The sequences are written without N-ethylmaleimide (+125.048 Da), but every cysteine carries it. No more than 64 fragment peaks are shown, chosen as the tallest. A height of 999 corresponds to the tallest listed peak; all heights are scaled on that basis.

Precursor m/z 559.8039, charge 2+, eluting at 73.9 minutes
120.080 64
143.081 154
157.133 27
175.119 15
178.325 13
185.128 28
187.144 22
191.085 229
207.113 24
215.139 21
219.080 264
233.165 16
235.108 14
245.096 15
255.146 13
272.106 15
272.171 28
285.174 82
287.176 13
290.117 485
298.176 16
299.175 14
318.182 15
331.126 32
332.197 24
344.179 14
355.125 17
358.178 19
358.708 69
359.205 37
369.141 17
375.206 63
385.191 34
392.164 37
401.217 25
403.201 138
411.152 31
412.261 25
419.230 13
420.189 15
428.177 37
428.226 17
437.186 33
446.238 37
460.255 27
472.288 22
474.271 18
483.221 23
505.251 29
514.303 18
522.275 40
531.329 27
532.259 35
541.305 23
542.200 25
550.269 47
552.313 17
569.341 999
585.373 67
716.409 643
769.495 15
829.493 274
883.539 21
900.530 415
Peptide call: SMALFPLSPR
Conf.: 99%
Modified residues: none | Molecular formula: C51H83N13O13S | Calculated monoisotopic mass: 1117.5954 Da | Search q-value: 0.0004 | Precursor neutral mass: 1117.593 Da
Peak annotations:
m/z 120.080: imm. F
m/z 157.133: int. AL-CO
m/z 175.119: y1
m/z 185.128: int. AL
m/z 191.085: a2
m/z 219.080: b2
m/z 255.146: y2-NH3
m/z 272.106: b3-H2O
m/z 272.171: y2
m/z 285.174: y5^2+
m/z 290.117: b3
m/z 298.176: int. PLS
m/z 332.197: int. ALF
m/z 358.708: y6^2+
m/z 359.205: y3
m/z 375.206: a4
m/z 385.191: b4-H2O
m/z 403.201: b4
m/z 472.288: y4
m/z 522.275: a5
m/z 532.259: b5-H2O
m/z 550.269: b5
m/z 552.313: y5-NH3
m/z 569.341: y5
m/z 716.409: y6
m/z 829.493: y7
m/z 900.530: y8

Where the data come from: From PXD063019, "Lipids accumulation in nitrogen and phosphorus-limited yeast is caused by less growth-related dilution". Organisms in this study: Yarrowia lipolytica and Rhodotorula toruloides. The sample: strain: IFO0880; material: cells; method: label-free data-dependent acquisition, Orbitrap Fusion Lumos. The proteins had been digested by trypsin. Dissociation method: HCD.